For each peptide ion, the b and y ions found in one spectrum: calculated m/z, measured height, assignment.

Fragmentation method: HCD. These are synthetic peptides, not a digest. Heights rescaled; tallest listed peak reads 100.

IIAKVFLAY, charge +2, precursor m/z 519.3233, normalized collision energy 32
182.08  100 y1
227.18  28 b2
253.12  31 y2
298.21  4 b3
366.20  1 y3
393.27  2 b7++
426.31  4 b4
513.27  4 y4
525.38  10 b5
672.44  25 b6
740.43  5 y6
785.53  25 b7
811.47  52 y7
856.57  16 b8
924.56  12 y8

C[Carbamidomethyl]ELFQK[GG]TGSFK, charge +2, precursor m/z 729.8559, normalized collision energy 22
147.11  17 y1
290.08  72 b2
294.18  14 y2
381.21  11 y3
403.16  78 b3
438.23  25 y4
528.78  6 y8++
539.28  38 y5
550.23  31 b4
585.32  24 y9++
649.84  11 y10++
678.29  20 b5
781.42  52 y6
909.48  73 y7
920.43  27 b6
1021.48  17 b7
1056.55  100 y8
1165.53  11 b9
1169.63  67 y9
1312.60  12 b10

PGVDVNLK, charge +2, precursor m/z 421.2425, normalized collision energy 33
147.11  75 y1
155.08  100 b2
254.15  14 b3
260.20  33 y2
369.18  29 b4
374.24  44 y3
468.25  9 b5
473.31  45 y4
582.29  8 b6
588.34  86 y5
687.40  73 y6
695.37  4 b7
744.43  67 y7

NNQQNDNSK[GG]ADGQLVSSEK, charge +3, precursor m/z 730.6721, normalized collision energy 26
147.11  7 y1
229.09  36 b2
276.16  5 y2
357.15  26 b3
363.19  15 y3
450.22  74 y4
485.21  13 b4
517.26  5 y10++
549.29  40 y5
579.25  8 b9++
599.25  6 b5
614.77  4 b10++
638.33  30 y11++
662.37  43 y6
672.28  11 b11++
681.85  24 y12++
714.28  11 b6
738.87  20 y13++
764.82  7 b13++
790.43  13 y7
796.38  24 y14++
828.32  8 b7
847.45  61 y8
853.40  58 y15++
870.90  3 b15++
915.36  10 b8
917.43  46 y16++
962.48  94 y9
981.46  43 y17++
1033.52  100 y10

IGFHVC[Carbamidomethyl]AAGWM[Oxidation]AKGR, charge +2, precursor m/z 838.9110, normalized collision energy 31
171.11  3 b2
175.12  15 y1
232.14  24 y2
318.18  2 b3
360.24  11 y3
431.27  15 y4
455.24  100 b4
554.31  85 b5
562.26  3 y10++
578.31  8 y5
611.79  5 y11++
680.32  66 y12++
714.34  21 b6
751.86  2 b14++
753.86  20 y13++
764.39  11 y6
782.37  22 y14++
785.38  23 b7
821.41  41 y7
856.41  24 b8
892.45  28 y8
913.43  8 b9
963.48  33 y9
1099.51  4 b10
1123.51  95 y10
1222.58  45 y11
1246.55  4 b11
1317.59  4 b12
1359.64  5 y12

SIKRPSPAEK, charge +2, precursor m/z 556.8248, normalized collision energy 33
147.11  94 y1
201.12  15 b2
276.16  20 y2
335.21  5 b6++
383.73  5 b7++
419.25  14 b8++
444.25  17 y4
456.77  19 y8++
483.77  31 b9++
485.32  21 b4
513.31  6 y9++
628.33  23 y6
669.40  22 b6
784.43  14 y7
837.49  53 b8
912.53  32 y8
966.54  100 b9

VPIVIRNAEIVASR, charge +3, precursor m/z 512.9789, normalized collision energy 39
175.12  11 y1
197.13  6 b2
262.15  2 y2
310.21  5 b3
333.19  8 y3
432.26  12 y4
508.29  4 y9++
545.34  10 y5
564.83  21 y10++
614.36  100 y11++
670.90  76 y12++
674.38  4 y6
719.43  31 y13++
745.42  3 y7
859.46  6 y8

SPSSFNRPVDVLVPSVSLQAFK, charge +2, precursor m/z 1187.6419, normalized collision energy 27
147.11  4 y1
294.18  10 y2
365.22  19 y3
493.28  14 y4
593.80  5 b11++
606.36  9 y5
650.34  6 b12++
693.39  15 y6
776.37  5 b7
879.49  4 y8
972.49  6 b9
976.55  100 y9
1005.54  6 b19++
1008.57  4 y18++
1041.05  15 b20++
1075.61  9 y10
1087.52  46 b10
1095.60  8 y20++
1114.59  10 b21++
1287.77  29 y12
1299.67  13 b12
1398.74  99 b13
1402.79  4 y13
1495.79  4 b14
1598.92  5 y15
1681.89  8 b16
1768.92  4 b17
1882.01  6 b18